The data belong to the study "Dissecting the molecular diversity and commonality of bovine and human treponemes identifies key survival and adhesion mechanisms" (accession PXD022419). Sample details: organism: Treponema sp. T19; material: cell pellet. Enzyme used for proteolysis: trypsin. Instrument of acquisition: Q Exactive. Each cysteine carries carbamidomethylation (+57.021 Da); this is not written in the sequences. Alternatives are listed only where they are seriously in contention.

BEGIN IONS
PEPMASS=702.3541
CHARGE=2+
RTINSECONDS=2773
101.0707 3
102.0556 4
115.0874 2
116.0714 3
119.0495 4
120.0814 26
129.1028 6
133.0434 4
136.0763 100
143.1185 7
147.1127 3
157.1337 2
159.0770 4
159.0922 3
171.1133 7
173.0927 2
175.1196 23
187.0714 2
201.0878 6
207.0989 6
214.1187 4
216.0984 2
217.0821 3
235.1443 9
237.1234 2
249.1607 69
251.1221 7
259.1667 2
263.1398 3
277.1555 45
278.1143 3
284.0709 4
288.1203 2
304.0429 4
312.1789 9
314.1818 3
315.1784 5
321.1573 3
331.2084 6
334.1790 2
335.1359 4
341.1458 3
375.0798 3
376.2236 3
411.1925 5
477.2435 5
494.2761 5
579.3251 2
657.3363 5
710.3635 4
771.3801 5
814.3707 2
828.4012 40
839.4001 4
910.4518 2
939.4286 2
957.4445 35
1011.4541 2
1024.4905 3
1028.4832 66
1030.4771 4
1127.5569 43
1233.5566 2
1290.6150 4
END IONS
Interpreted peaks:
175.12  y(1)
331.21  y(3)
494.28  y(4)
657.34  y(5)
771.38  y(6)
828.40  y(7)
957.44  y(8)
1028.48  y(9)
1127.56  y(10)
1290.62  y(11)
277.16  b(2)
376.22  b(3)
314.18  y(3)-NH3
477.24  y(4)-NH3
939.43  y(8)-H2O
1011.45  y(9)-NH3
249.16  a(2)
143.12  internal-VA-CO
159.08  internal-EG-CO
171.11  internal-VA
173.09  internal-AE-CO
187.07  internal-EG
201.09  internal-AE
235.14  internal-YV-CO
263.14  internal-YV
278.11  internal-NY
334.18  internal-YVA
335.14  internal-GNY
102.06  Imm-E
136.08  Imm-Y
Candidate peptides:
- LYVAEGNYYGVR: tentative
- IYVAEGNYYGVR: tentative
Precursor neutral mass: 1402.694 Da
Looks chimeric with: TDYNAEMVAAYR/2 at m/z 702.32, with b(2) 217.08, y(5) 579.33, y(6) 710.36, y(8) 910.45, y(9) 1024.49